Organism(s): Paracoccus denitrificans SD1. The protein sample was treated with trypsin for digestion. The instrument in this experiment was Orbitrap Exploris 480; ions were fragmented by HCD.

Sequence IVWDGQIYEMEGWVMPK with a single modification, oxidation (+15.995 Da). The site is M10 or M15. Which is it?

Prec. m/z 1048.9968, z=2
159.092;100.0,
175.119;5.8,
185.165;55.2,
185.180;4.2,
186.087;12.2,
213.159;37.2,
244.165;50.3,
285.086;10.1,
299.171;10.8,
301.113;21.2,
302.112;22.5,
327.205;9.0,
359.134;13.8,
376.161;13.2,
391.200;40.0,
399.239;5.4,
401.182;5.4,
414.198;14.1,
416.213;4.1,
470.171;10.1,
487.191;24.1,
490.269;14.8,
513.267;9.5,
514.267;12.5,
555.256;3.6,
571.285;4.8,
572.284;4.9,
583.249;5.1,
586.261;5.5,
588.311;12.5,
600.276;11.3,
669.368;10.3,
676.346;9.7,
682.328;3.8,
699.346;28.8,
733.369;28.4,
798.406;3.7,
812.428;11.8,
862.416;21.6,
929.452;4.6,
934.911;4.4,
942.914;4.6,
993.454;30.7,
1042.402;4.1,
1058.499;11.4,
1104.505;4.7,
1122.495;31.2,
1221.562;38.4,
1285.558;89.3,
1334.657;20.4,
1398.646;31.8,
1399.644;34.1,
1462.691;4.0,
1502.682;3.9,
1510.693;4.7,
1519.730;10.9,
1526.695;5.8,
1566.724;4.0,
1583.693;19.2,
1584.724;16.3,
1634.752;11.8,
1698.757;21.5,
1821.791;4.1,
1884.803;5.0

The assignment to M15 agrees with y3 at 391.200, y6 at 733.369 and y7 at 862.416, while the assignment to M10 does not. It sits on M15: IVWDGQIYEMEGWVM[Oxidation]PK.

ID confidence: 0.99
Fragment assignments:
159.092	Imm-W
185.165	a2
186.087	internal GQ
213.159	b2
244.165	y2
299.171	internal GQI
301.113	internal DGQ
302.112	internal WD
327.205	y3-64
359.134	internal WDG
391.200	y3
399.239	b3
401.182	internal VWD
414.198	internal DGQI
487.191	internal WDGQ
490.269	y4
514.267	b4
571.285	b5
669.368	y6-64
676.346	y5
682.328	b6-17
699.346	b6
733.369	y6
812.428	b7
862.416	y7
929.452	y8-64
942.914	y15^2+
993.454	y8
1058.499	y9-64
1122.495	y9
1221.562	y10-64
1285.558	y10
1398.646	y11
1399.644	y11 M+1
1519.730	y13-64
1526.695	y12
1634.752	y14-64
1698.757	y14
1884.803	y15